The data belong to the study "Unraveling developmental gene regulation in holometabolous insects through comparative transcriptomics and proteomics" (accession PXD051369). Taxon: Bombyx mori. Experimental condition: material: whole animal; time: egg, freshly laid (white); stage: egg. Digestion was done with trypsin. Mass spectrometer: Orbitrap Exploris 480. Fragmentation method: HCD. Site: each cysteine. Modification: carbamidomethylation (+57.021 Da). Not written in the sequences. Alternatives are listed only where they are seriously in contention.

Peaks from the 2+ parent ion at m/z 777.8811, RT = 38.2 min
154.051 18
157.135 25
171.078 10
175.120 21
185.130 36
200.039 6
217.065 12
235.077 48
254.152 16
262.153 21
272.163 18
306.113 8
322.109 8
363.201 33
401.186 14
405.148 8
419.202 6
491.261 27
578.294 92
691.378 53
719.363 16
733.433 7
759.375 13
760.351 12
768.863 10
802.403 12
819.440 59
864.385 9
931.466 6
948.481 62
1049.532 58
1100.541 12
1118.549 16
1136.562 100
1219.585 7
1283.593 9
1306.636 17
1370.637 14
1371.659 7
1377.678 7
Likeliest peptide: IASM(ox)STEQLSQTSR (99%)
Theoretical neutral mass: 1553.7355 Da | Precursor error: +7.8 ppm | Bonds covered: 12 of 13 | Specificity: one end was not made by the enzyme
Fragment assignments:
1136.562: y10
578.294: y5
948.481: y8
819.440: y7
1049.532: y9
691.378: y6
235.077: int(SM(ox))
185.130: b2
363.201: y3
491.261: y4
157.135: a2
175.120: y1
262.153: y2
272.163: b3
1306.636: y12-CH4SO
254.152: b3-H2O
1118.549: y10-H2O
1370.637: y12
401.186: b4-H2O
217.065: int(SM(ox)-H2O)
1283.593: y11
864.385: b8
322.109: int(SM(ox)S)
306.113: int(ASM(ox))
1377.678: y13-CH4SO
419.202: b4